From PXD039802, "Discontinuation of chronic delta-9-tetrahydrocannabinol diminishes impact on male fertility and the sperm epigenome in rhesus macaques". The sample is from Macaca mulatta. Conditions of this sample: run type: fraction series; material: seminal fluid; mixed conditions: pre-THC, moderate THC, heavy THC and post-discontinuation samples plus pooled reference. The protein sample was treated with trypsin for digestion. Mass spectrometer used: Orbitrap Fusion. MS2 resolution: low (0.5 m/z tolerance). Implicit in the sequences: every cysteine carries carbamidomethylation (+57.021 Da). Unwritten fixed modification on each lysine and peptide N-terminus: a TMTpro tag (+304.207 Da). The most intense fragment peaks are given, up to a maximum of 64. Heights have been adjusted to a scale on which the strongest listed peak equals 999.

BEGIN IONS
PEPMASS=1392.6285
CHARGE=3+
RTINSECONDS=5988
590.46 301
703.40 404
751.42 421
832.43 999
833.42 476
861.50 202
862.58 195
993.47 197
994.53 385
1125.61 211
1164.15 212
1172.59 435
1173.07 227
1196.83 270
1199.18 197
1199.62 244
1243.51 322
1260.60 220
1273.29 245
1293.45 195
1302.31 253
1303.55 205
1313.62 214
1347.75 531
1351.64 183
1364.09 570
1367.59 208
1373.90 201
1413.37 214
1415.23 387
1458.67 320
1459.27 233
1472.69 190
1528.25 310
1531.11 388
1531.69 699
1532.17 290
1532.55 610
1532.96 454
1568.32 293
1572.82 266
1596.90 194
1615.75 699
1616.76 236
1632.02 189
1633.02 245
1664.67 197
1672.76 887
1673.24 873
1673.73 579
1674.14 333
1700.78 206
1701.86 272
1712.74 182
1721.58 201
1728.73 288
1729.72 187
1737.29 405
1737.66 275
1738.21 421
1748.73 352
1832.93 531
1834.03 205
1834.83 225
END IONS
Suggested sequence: EGVIEPDTDSPQEMGDENAEITEEMMDQANDK, probability 90%
Precursor mass error: -0.0 ppm; Share of listed intensity explained: 46%; Cleavages seen: 14 of 31
Annotated peaks: y_4 at 751.42, y_6 at 994.53, y_7 at 1125.61, y_11 at 1615.75, y_12 at 1728.73, y_18^2+ at 1172.59, y_22^2+ at 1415.23, y_23^2+ at 1458.67, y_27^2+ at 1672.76, y_28^2+ at 1737.29, b_3 at 590.46, b_4 at 703.40, b_5 at 832.43, b_9 at 1260.60, b_10 at 1347.75, b_12 at 1572.82, b_13 at 1701.86, b_14 at 1832.93, b_29^2+ at 1748.73, y_5-H2O at 861.50, y_9-H2O at 1367.59, b_5 isotope at 833.42, y_11 isotope at 1616.76, y_12 isotope at 1729.72, b_14 isotope at 1834.03